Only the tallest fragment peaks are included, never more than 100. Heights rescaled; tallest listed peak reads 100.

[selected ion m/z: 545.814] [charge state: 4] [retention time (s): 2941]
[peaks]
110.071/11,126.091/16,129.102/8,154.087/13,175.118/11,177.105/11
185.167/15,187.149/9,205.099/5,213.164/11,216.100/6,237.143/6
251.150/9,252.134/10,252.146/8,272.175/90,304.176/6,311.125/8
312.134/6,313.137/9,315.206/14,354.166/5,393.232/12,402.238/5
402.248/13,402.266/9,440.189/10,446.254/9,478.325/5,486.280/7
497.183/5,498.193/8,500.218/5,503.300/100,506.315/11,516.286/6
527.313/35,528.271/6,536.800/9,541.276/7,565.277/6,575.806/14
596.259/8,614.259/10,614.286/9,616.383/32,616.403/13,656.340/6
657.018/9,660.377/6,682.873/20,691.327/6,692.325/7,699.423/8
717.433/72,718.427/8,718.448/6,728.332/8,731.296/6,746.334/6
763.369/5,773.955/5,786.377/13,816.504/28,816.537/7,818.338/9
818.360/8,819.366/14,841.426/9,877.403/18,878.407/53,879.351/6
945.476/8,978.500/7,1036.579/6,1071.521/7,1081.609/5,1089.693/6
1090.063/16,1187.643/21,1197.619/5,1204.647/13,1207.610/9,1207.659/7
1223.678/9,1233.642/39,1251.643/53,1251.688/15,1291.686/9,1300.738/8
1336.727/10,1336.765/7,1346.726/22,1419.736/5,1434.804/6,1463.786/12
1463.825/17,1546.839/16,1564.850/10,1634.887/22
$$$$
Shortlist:
  GVVHIQAGHHNTIVTITNIR [0.99]
Modifications: none
Intensity explained: 38%
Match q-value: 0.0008
Protein: Small ribosomal subunit protein uS11c (rps11, Q7YKX3)
Residues: 20-39
Observed mass: 2179.227 Da
Labelled peaks: 110.071 (imm. H) | 129.102 (a2) | 175.118 (y1) | 252.146 (y4^2) | 393.232 (b4) | 402.248 (y3) | 486.280 (y4-17) | 503.300 (y4) | 506.315 (b5) | 516.286 (y14^3) | 575.806 (b11^2) | 616.383 (y5) | 682.873 (b13^2) | 699.423 (y6-18) | 717.433 (y6) | 816.504 (y7) | 1233.642 (b12-18) | 1251.643 (b12) | 1346.726 (b13-18) | 1463.786 (b14) | 1546.839 (y14) | 1564.850 (b15)

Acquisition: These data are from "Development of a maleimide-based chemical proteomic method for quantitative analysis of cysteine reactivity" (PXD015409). The sample derives from Chlamydomonas reinhardtii. Cells lysed and labelled with N-propargylmaleimide, click-conjugated to DADPS biotin-azide, streptavidin enriched, on-resin trypsin digestion, acid-cleaved elution, SPE desalted; nanoACQUITY UPLC with TripleTOF 5600 analysis. Experimental condition: strain: CC-2895 6145c mt-; genotype: wild type; material: cells; medium: Tris-acetate-phosphate (TAP); time: mid-log phase; treatment: N-propargylmaleimide labelling. Protease for the digest: trypsin. Tandem mass spectra were obtained on TripleTOF 5600.